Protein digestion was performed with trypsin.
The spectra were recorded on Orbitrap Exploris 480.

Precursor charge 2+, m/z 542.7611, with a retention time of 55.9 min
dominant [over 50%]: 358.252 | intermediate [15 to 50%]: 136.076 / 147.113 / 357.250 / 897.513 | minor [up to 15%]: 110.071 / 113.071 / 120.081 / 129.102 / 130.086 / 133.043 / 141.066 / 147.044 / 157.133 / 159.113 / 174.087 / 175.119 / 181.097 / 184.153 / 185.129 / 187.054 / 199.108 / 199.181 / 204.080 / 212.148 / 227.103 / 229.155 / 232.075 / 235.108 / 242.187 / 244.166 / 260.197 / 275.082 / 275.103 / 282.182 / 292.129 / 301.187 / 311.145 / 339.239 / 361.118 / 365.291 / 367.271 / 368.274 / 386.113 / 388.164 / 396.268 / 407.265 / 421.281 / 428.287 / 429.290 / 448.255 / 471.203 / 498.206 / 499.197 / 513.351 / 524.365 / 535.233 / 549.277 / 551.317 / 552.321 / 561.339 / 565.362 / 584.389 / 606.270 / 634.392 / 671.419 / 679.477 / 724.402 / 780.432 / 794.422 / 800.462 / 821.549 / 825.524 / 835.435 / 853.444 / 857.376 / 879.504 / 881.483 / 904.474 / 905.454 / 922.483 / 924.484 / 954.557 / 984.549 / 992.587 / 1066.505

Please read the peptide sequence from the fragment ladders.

Precursor record: m/z 542.7611 | charge 2+ | neutral mass 1083.508 Da.

y ladder from the C-terminus, baseline water + proton = 19.018:
y1 147.113: +128.095 = K
y2 244.166: +97.053 = P
y3 301.187: +57.021 = G
y4 448.255: +147.068 = F
y5 561.339: +113.084 = L/I
y6 724.402: +163.063 = Y
y7 853.444: +129.042 = E
y8 924.484: +71.040 = A
The last y ion falls 160.03 short of MH+, which corresponds to C(+57.02)

The b ladder begins at 1.007 (a proton) and is read from the N-terminus:
b2 232.075: +231.068 = a gap consistent with A + C(+57.02)
b3 361.118: +129.043 = E

Assigned peptide C[Carbamidomethyl]AEYLFGPK, theoretical mass 1083.506 Da. Caveat: nothing in these steps tells L from I.

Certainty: 99%
Annotated peaks:
120.081 imm(F)
129.102 y1-H2O
130.086 y1-NH3
133.043 a1
136.076 imm(Y)
147.113 y1
204.080 a2
232.075 b2
244.166 y2
301.187 y3
361.118 b3
448.255 y4
561.339 y5
724.402 y6
835.435 y7-H2O
853.444 y7
924.484 y8
Looks chimeric with: YQC[Carbamidomethyl]NIFLK/2 at m/z 543.28, with y2 260.197, b2 292.129, y3 407.265, y5 634.392, y6 794.422, y7 922.483